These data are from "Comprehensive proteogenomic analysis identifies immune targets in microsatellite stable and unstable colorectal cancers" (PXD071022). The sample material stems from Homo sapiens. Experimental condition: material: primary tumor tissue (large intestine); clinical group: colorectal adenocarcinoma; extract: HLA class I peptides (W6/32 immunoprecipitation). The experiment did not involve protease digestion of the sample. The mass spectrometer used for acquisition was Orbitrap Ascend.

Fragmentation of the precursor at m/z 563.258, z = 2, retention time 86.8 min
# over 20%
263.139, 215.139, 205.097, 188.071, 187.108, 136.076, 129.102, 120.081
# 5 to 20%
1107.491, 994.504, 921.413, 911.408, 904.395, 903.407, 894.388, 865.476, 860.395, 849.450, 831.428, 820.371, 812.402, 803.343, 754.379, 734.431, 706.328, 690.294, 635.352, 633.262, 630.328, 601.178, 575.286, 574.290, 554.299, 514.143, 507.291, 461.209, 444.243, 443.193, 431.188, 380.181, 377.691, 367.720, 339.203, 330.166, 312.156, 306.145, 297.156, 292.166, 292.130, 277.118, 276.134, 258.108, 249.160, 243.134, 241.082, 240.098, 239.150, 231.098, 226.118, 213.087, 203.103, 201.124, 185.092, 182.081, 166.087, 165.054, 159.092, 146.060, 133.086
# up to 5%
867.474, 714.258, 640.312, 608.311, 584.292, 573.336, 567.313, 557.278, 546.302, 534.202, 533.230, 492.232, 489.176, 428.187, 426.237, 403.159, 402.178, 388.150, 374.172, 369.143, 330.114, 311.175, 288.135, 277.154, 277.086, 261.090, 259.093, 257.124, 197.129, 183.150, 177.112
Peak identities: y1 205.097; y2 306.145; y7 911.408; b4 444.243; b5 575.286; b6 706.328; b7 820.371; b8 921.413; b8++ 461.209; y2-H2O 288.135; y3-H2O 402.178; y3-NH3 403.159; y4-NH3 534.202; y7-NH3 894.388; b4-H2O 426.237; b5-H2O 557.278; b7-NH3 803.343; b8-H2O 903.407; b8-NH3 904.395; a2 187.108; KTMM internal 492.232; immonium W 159.092
Proposed peptide: DVKTMMNTW
ID confidence: confident, 99%
Modified residues: none
Bonds covered: 6 of 8
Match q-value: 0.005
From protein: Endoplasmic reticulum aminopeptidase 1 (ERAP1, Q9NZ08)
Species: Homo sapiens
Stretches of unproven order: D1-V2, K3-T4